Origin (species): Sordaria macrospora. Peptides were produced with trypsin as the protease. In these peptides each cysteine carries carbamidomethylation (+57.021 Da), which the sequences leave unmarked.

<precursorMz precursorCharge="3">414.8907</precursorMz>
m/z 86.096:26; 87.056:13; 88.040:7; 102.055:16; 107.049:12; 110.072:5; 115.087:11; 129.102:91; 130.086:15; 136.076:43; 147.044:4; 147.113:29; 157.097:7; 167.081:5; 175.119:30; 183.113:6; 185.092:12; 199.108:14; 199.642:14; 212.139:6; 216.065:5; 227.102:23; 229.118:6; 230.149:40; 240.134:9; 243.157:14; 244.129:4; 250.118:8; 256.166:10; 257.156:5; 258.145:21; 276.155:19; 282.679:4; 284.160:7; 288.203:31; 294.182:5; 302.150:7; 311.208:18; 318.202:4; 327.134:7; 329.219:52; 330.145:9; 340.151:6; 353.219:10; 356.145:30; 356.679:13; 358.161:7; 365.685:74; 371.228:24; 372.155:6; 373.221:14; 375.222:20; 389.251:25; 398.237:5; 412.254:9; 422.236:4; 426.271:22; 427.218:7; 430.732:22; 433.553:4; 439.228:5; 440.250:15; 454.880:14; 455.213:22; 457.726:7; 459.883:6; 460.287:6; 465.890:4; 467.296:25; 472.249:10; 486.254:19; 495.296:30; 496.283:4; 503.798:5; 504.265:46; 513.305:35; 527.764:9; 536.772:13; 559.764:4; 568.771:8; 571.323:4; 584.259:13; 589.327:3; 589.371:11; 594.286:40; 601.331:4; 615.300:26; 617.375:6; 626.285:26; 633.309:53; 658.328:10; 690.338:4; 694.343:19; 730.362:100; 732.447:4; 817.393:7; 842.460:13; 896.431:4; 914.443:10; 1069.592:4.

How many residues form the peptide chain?
Its length is 11 residues.

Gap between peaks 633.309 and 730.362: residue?
The distance between the peaks is 97.053, which fits the residue mass of proline (P), 97.053.

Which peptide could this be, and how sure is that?
TKVPSPEEVEK [0.99]

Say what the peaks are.
y1 (147.11); y2 (276.16); y3 (375.22); y4 (504.27); y5 (633.31); y6 (730.36); y6++ (365.69); y7 (817.39); y8 (914.44); y8++ (457.73); b2 (230.15); b3 (329.22); b4 (426.27); b5 (513.31); b5++ (257.16); y1-H2O (129.10); y1-NH3 (130.09); y2-H2O (258.15); y4-H2O (486.25); y5-H2O (615.30); y6-H2O++ (356.68); y8-H2O (896.43); b2-H2O (212.14); b3-H2O (311.21); b5-H2O (495.30); PS-CO internal (157.10); PS-H2O internal (167.08); PS internal (185.09); PE-CO internal (199.11); PE internal (227.10); EV internal (229.12); VPS internal (284.16); EEV-H2O internal (340.15); PEE internal (356.15); EEV internal (358.16); KVPS internal (412.25); PEEV internal (455.21); PEEVE internal (584.26); E immonium (102.06)

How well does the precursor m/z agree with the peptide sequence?
The mass error is 0.0 ppm, as the calculated m/z is 414.8907.

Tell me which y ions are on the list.
y1, y2, y3, y4, y5, y6, y7 and y8.

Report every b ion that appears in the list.
b2, b3, b4 and b5.

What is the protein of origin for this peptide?
DNA-directed RNA polymerases I and III subunit RPAC1 (SMACR_05823, A0A8S8ZGF9), residues 14 to 24.